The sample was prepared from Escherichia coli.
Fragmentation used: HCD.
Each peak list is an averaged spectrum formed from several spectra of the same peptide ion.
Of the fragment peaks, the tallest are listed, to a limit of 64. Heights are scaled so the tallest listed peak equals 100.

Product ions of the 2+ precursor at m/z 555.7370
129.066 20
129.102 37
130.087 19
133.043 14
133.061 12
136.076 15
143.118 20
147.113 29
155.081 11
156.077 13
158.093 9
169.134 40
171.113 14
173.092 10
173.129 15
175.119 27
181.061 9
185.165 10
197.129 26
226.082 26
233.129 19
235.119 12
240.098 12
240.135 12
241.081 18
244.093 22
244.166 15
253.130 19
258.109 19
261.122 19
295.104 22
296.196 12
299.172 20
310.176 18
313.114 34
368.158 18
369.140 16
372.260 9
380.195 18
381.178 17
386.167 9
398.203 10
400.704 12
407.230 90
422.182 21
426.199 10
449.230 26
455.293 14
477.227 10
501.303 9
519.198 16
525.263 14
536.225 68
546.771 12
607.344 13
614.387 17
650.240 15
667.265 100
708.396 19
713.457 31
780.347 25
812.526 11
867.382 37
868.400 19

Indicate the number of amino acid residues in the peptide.
Residues: 9.

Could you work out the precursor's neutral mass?
1109.459 Da; that is (m/z − 1.00728) times 2.

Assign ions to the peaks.
- 667.265: y5
- 536.225: y4
- 867.382: y7
- 313.114: b3-H2O
- 175.119: y1
- 226.082: b2-H2O
- 780.347: y6
- 244.093: b2
- 422.182: y3
- 868.400: y7 13C
- 519.198: y4-NH3
- 650.240: y5-NH3
- 133.043: Imm-C(cam)
- 426.199: b4-H2O
- 158.093: y1-NH3

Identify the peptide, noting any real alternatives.
ENSLMNSC(+57.02)R (prob. 99%)

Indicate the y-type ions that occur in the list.
y1, y3, y4, y5, y6 and y7.